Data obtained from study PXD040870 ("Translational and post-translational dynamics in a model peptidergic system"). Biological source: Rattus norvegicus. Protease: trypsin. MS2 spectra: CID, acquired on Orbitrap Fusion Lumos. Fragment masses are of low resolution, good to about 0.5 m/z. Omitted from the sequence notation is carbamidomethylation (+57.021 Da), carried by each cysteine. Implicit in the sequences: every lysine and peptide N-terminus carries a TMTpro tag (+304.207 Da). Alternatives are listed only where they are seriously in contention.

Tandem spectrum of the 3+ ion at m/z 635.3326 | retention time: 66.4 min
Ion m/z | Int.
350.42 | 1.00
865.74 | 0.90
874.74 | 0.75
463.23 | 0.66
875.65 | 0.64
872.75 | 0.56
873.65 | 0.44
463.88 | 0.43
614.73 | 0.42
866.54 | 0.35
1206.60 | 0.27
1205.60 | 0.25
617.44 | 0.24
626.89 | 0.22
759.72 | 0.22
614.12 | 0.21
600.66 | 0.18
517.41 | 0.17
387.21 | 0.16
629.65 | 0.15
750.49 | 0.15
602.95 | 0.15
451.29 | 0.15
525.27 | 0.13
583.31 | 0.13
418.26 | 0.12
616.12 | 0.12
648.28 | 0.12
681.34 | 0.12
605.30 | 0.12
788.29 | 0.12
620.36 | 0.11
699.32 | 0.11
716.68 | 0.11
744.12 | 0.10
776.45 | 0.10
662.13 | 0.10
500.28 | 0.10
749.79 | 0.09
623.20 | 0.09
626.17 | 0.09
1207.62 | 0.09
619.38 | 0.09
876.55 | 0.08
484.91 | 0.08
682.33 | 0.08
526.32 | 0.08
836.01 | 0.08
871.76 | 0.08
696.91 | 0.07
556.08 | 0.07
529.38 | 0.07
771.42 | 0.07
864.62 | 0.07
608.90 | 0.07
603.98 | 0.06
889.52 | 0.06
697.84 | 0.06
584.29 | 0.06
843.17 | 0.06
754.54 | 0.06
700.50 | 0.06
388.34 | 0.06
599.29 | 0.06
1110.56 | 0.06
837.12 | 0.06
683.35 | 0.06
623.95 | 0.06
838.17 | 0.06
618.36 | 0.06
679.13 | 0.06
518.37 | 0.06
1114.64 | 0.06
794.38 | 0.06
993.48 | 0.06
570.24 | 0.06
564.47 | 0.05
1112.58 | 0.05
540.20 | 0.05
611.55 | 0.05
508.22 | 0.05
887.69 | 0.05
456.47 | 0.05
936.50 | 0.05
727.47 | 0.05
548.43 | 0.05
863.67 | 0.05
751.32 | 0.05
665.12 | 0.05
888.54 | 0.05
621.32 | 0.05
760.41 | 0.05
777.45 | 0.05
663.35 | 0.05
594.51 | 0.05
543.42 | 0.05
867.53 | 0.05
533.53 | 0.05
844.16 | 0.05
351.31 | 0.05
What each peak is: [(350.42, "y6++"), (387.21, "y3"), (388.34, "y3 M+1"), (418.26, "b1"), (456.47, "y8++"), (463.23, "y12+++"), (484.91, "y9++"), (517.41, "b2"), (518.37, "b2 M+1"), (525.27, "y4-H2O"), (543.42, "y4"), (583.31, "y5-NH3"), (584.29, "y5-NH3 M+1"), (629.65, "precursor-H2O+++"), (648.28, "b3"), (681.34, "b10++ or y6-H2O"), (699.32, "y6"), (700.50, "y6 M+1"), (744.12, "y13++"), (750.49, "b11-H2O++"), (759.72, "b11++"), (776.45, "b4"), (777.45, "b4 M+1"), (865.74, "b13++"), (936.50, "b5"), (993.48, "b6"), (1205.60, "b8")]
Peptide: IVMQCGPDVGRPDR (confidence 99%)
Mods: only the fixed ones; Formula: C73[13C]7H135N23[15N]2O24S2; Calculated mass: 1902.9729 Da; Explained intensity: 36%; Cleavages seen: 10 of 13; Cleavage: one end was not made by the enzyme; Order taken from the database: P7-D8, V9-G10, P12-D13